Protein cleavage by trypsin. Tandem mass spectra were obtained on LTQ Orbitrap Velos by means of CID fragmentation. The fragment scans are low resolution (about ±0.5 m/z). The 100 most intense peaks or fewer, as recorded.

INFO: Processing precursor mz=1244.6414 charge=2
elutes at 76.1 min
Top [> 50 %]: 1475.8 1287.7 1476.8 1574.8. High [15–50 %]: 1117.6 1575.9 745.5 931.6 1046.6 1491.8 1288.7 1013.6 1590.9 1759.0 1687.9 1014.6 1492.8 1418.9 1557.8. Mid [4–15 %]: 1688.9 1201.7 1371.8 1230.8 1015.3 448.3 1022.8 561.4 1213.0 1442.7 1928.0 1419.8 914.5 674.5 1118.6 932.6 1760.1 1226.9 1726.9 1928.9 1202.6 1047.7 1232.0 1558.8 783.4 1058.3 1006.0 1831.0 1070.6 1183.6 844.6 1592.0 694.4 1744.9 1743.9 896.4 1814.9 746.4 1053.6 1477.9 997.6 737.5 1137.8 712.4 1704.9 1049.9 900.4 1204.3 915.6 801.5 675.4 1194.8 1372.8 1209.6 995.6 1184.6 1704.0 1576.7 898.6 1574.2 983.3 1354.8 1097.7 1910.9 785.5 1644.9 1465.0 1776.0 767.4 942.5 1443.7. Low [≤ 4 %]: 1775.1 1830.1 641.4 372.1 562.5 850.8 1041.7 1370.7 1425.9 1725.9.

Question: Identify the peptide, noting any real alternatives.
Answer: EM[Oxidation]LAPTAAIVGMGLADSVALITDGR
Confidence: very high

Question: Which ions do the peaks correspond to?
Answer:
448.3 y4
561.4 y5
674.5 y6
745.5 y7
844.6 y8
931.6 y9
1046.6 y10
1117.6 y11
1230.8 y12
1287.7 y13
1418.9 y14
1475.8 y15
1574.8 y16
1687.9 y17
1759.0 y18
1830.1 y19
801.5 b8
914.5 b9
1013.6 b10
1070.6 b11
1201.7 b12
1371.8 b14
1442.7 b15
1557.8 b16
1644.9 b17
1743.9 b18
1814.9 b19
1928.0 b20
372.1 b3-H2O
641.4 b6-H2O
712.4 b7-H2O
783.4 b8-H2O
896.4 b9-H2O
995.6 b10-H2O
1053.6 b11-NH3
1183.6 b12-H2O
1354.8 b14-NH3
1725.9 b18-H2O
562.5 y5+i
675.4 y6+i
746.4 y7+i
932.6 y9+i
1014.6 b10+i
1047.7 y10+i
1118.6 y11+i
1184.6 b12-H2O+i
1202.6 b12+i
1288.7 y13+i
1372.8 b14+i
1419.8 y14+i
1443.7 b15+i
1476.8 y15+i
1558.8 b16+i
1575.9 y16+i
1688.9 y17+i
1744.9 b18+i
1760.1 y18+i
1928.9 b20+i

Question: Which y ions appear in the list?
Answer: y4, y5, y6, y7, y8, y9, y10, y11, y12, y13, y14, y15, y16, y17, y18 and y19.